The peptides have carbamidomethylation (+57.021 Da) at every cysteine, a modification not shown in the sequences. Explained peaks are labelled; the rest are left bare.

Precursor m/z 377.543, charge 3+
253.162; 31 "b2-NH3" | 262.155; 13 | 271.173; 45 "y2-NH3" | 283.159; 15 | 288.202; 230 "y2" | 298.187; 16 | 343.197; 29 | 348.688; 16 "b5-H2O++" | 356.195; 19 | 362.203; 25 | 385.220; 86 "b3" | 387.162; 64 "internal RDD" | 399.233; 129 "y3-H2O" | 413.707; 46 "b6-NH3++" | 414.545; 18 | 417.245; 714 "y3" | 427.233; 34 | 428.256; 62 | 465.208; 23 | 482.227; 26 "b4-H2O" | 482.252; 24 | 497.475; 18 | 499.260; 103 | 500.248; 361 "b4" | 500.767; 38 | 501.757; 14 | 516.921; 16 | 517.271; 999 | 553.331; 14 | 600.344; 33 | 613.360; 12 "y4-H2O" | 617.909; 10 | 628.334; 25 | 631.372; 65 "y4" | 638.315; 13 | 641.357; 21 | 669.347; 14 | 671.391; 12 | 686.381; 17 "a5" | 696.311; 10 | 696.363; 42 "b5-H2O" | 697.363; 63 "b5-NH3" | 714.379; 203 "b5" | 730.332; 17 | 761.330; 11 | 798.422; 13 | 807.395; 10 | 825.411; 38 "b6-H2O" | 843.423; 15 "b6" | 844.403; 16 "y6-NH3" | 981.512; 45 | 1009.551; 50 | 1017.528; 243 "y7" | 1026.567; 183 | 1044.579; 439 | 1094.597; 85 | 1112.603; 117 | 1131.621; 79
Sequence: LRDDK[hydroxyisobutyryl]ELR
How sure: good
PTMs: hydroxyisobutyrylation on K5 | Chemical formula: C47H83N15O17 | Theoretical neutral mass: 1129.6091 Da | Matched intensity: 48% | Bond coverage: 5 of 7 | Taxon: Mus musculus | Neutral mass: 1129.607 Da

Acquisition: Sample: Mus musculus. Experimental condition: material: kidney. Protease for the digest: trypsin. Spectrometer: timsTOF Pro. These are deconvoluted peaks, so an ion of higher charge, the precursor included, can appear at its 1+ m/z.